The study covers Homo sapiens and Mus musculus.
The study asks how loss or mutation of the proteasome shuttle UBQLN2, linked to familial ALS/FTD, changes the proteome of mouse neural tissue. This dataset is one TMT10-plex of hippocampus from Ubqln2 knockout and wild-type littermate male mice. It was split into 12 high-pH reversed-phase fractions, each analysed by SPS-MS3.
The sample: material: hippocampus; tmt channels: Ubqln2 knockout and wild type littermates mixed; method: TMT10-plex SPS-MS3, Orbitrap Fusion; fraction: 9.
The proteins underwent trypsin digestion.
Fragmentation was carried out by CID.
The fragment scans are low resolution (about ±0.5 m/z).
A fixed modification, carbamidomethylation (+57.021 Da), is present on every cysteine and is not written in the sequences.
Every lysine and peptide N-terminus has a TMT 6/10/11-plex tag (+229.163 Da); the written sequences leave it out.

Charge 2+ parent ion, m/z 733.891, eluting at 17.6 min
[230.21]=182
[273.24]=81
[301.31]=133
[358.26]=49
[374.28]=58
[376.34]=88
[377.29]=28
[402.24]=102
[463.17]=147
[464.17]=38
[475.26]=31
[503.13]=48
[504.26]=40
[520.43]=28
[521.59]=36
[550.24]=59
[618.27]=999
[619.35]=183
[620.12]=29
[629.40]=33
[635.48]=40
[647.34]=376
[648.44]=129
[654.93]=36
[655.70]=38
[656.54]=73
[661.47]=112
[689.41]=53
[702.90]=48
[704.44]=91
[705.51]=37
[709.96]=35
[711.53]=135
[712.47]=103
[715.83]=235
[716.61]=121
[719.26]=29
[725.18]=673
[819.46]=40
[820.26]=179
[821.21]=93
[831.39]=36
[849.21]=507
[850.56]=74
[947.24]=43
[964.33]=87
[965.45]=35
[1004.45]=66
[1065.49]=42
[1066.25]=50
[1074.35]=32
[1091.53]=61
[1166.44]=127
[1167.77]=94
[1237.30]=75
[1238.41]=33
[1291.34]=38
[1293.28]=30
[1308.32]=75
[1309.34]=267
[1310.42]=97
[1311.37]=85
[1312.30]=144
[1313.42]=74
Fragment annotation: 376.34 is y1, 463.17 is y2, 550.24 is y3, 647.34 is y4, 849.21 is y6, 964.33 is y7, 1065.49 is y8, 1166.44 is y9, 301.31 is b1, 402.24 is b2, 503.13 is b3, 618.27 is b4, 820.26 is b6, 1004.45 is b8, 1091.53 is b9, 358.26 is y1-H2O, 629.40 is y4-H2O, 831.39 is y6-H2O, 1074.35 is b9-NH3, 273.24 is a1, 374.28 is a2, 475.26 is a3, 725.18 is precursor-H2O++, 377.29 is y1 isotope, 464.17 is y2 isotope, 619.35 is b4 isotope, 648.44 is y4 isotope, 821.21 is b6 isotope, 965.45 is y7 isotope
Rank 1: ATTDN[Deamidated]SPSSK (prob. 98%)
Modified residues: deamidation on N5
Theoretical neutral mass: 1465.7666 Da
Bonds covered: 8 of 9
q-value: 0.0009
Source protein: Neuromodulin (Gap43, P06837)
Location: 137-146
Organism: Mus musculus
Neutral mass: 1465.767 Da